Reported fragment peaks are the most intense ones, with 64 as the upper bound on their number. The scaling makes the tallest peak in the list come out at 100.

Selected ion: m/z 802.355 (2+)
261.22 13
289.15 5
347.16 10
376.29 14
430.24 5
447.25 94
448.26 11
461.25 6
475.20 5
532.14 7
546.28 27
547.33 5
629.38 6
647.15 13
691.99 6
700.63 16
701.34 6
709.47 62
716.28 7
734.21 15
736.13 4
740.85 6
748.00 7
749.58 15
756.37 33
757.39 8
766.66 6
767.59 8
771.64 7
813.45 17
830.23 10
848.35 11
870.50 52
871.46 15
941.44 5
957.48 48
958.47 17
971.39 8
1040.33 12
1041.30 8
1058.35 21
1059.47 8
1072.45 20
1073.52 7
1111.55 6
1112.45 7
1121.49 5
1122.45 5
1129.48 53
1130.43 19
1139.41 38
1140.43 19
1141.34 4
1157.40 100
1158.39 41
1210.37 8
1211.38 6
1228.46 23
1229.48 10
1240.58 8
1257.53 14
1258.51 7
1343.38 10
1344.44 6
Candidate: DAC[Carbamidomethyl]QGDSGGPLVADNK, probability 0.99
Backbone bonds with an ion: 12 of 15 | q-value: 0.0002 | Order not fixed by the main ion series: D1-A2, P10-L11, N15-K16
Fragment ions:
b12	1157.40
y4	447.25
y14++	709.47
y12	1129.48
y9	870.50
y10	957.48
b12 isotope	1158.39
b12-H2O	1139.41
y7	756.37
y5	546.28
b13	1228.46
b11	1058.35
y11	1072.45
y12 isotope	1130.43
y10 isotope	958.47
y8	813.45
y9 isotope	871.46
b7	734.21
y13	1257.53
y3	376.29
b6	647.15
y2	261.22
b11-H2O	1040.33
y4 isotope	448.26
b9	848.35
b13 isotope	1229.48
b3	347.16
b14	1343.38
b9-H2O	830.23
y7 isotope	757.39
b11 isotope	1059.47
y13-NH3	1240.58
y12-NH3	1112.45
y13 isotope	1258.51
y11 isotope	1073.52
b5	532.14
b7-H2O	716.28
y12-H2O	1111.55
b14 isotope	1344.44
y13++	629.38
y5 isotope	547.33
y4-NH3	430.24
b4	475.20

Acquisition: Sample from Drosophila melanogaster. Conditions of this sample: material: whole larvae; genotype: act-Gal4, Gal80ts > UAS-Ihog-RFP; treatment: RFP-Trap pull-down of Ihog-RFP; time: 18 h transgene expression; extract: RFP-Trap immunoprecipitate. The protease used was trypsin. The measurements used LTQ Orbitrap Velos as the mass spectrometer and CID for fragmentation. Fragments were measured at unit resolution, so match them within 0.5 m/z.